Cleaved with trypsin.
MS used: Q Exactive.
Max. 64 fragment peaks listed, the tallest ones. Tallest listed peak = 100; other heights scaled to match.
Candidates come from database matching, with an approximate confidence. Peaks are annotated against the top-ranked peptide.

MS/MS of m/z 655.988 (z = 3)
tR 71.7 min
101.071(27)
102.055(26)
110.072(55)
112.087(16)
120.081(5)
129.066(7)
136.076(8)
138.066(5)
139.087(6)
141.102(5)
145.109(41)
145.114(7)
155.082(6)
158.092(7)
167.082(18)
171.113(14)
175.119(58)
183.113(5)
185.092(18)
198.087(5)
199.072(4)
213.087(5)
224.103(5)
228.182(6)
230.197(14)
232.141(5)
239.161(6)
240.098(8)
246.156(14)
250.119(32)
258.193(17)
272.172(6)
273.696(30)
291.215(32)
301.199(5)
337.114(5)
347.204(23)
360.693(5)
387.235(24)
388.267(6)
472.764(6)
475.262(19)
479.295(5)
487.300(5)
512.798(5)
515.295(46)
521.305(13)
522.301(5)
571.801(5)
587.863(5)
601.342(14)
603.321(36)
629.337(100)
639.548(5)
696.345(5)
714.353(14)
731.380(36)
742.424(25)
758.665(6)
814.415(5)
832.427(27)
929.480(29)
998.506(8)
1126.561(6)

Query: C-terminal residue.
R (arginine).

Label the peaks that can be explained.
{"101.071": "imm Q", "102.055": "imm E", "112.087": "imm R-17", "145.109": "intact tag", "158.092": "y1-17", "175.119": "y1", "230.197": "a1", "246.156": "y2", "258.193": "b1", "347.204": "y3", "387.235": "b2", "475.262": "y4", "487.300": "a3", "515.295": "b3", "601.342": "a4", "603.321": "y5", "629.337": "b4", "714.353": "y6-17", "731.380": "y6", "742.424": "b5", "814.415": "y7-18", "832.427": "y7", "929.480": "y8", "998.506": "y9-98", "1126.561": "y10-98"}

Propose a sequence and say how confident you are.
- [iTRAQ4plex]-IEQNLQS[Phospho]PTQQQTAR [high, 99%]

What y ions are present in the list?
y1, y2, y3, y4, y5, y6, y7 and y8.

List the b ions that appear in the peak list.
b1, b2, b3, b4 and b5.

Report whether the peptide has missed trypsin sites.
It has none.